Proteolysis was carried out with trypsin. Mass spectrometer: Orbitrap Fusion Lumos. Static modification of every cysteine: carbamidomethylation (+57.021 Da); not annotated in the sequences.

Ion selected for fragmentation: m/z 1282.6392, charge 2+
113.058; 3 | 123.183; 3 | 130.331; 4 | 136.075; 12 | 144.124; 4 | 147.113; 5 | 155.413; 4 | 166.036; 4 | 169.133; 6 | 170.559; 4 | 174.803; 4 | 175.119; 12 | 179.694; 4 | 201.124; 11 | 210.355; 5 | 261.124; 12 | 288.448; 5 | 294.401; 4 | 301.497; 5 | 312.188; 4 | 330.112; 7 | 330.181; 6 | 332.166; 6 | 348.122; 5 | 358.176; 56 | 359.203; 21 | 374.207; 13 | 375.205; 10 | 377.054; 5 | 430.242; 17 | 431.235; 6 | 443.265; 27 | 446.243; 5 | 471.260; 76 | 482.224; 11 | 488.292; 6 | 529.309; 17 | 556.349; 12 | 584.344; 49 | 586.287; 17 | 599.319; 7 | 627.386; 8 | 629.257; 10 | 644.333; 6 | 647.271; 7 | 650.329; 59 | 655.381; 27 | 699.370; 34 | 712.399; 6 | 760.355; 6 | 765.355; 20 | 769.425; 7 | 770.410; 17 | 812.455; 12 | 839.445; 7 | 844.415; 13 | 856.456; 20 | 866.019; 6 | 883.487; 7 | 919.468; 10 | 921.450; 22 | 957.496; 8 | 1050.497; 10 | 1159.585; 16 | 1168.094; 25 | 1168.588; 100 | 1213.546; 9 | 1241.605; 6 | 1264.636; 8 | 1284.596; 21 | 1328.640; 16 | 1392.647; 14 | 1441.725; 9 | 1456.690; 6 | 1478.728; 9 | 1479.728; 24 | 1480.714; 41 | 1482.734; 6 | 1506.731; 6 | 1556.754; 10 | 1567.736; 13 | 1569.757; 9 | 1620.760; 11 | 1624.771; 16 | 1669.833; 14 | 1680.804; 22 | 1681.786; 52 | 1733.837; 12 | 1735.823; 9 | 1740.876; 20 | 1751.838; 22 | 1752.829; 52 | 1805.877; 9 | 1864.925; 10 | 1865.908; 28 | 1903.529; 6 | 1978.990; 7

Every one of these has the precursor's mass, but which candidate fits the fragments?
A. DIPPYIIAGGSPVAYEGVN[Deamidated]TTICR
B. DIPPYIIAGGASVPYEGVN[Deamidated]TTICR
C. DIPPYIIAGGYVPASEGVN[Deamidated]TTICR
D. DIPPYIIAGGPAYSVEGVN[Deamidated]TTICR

Answer: A
b and y ion matches: 19 for A, 17 for B, 16 for C and 16 for D.

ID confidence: confident, 99%
Annotation: 1168.59 -> y22++; 471.26 -> internal IPPY; 650.33 -> y5; 358.18 -> internal PPY; 1681.79 -> y16; 1752.83 -> y17; 584.34 -> internal PPYII; 1480.71 -> y13; 699.37 -> b6; 1865.91 -> y18; 655.38 -> internal PPYIIA; 921.45 -> y8; 1284.60 -> y11; 765.36 -> y6; 586.29 -> b5; 1159.59 -> y22-H2O++; 1624.77 -> y15; 374.21 -> internal PYI; 1567.74 -> y14; 175.12 -> y1; 812.46 -> b7; 136.08 -> immonium Y; 201.12 -> a2; 1050.50 -> y9; 1735.82 -> y17-NH3; 1213.55 -> y10; 883.49 -> b8; 1978.99 -> y19